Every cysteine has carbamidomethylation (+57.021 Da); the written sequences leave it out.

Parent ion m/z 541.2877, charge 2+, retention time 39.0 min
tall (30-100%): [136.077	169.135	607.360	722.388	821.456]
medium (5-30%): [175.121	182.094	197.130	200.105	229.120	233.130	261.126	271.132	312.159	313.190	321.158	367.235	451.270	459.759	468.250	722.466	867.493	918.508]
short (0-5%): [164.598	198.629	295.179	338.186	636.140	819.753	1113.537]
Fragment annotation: y1 (175.121); y2 (338.186); y3 (451.270); y5 (607.360); y6 (722.388); y7 (821.456); y8 (918.508); y8++ (459.759); b2 (261.126); y2-NH3 (321.158); a2 (233.130); PV-CO internal (169.135); PV internal (197.130); PVD internal (312.159); PVDGV internal (468.250); imm. Y (136.077)
Interpretation: YPVDGVLYR - 99%
Modifications: none
Elemental formula: C51H76N12O14
Calculated monoisotopic mass: 1080.5604 Da
Precursor mass error: +0.4 ppm
Residues whose order the peaks leave open: G5-V6

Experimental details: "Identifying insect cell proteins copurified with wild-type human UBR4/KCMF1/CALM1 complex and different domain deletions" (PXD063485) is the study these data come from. The sample comes from Trichoplusia ni. The sample: strain: High Five cells; material: purified recombinant human UBR4/KCMF1/CALM1 complex with copurified insect proteins; extract: HisTrap affinity and size-exclusion purification. Proteolytic enzyme: trypsin. MS2 spectra: HCD, acquired on Orbitrap Exploris 480.